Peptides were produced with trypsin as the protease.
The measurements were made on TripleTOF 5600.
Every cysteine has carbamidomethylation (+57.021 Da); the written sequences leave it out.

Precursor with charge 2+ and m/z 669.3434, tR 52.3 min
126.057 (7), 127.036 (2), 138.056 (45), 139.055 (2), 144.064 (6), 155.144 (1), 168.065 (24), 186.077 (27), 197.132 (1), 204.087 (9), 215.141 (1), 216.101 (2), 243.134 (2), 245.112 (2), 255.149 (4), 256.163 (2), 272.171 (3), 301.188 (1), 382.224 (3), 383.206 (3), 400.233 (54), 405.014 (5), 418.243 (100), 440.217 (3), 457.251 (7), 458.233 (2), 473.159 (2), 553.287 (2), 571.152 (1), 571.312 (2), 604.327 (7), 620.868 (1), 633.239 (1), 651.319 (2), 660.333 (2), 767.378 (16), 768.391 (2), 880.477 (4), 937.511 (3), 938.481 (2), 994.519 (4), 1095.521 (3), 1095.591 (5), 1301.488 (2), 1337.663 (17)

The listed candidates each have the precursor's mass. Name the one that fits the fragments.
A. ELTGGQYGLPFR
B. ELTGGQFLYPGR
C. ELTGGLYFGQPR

C, peptide ELTGGLYFGQPR.

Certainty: 99%
Ions assigned: 272.171: y2 | 400.233: y3 | 457.251: y4 | 604.327: y5 | 767.378: y6 | 880.477: y7 | 937.511: y8 | 994.519: y9 | 243.134: b2 | 458.233: b5 | 571.312: b6 | 938.481: b9 | 255.149: y2-NH3 | 382.224: y3-H2O | 383.206: y3-NH3 | 440.217: b5-H2O | 553.287: b6-H2O | 215.141: a2 | 660.333: prec-H2O^2 | 216.101: internal-TGG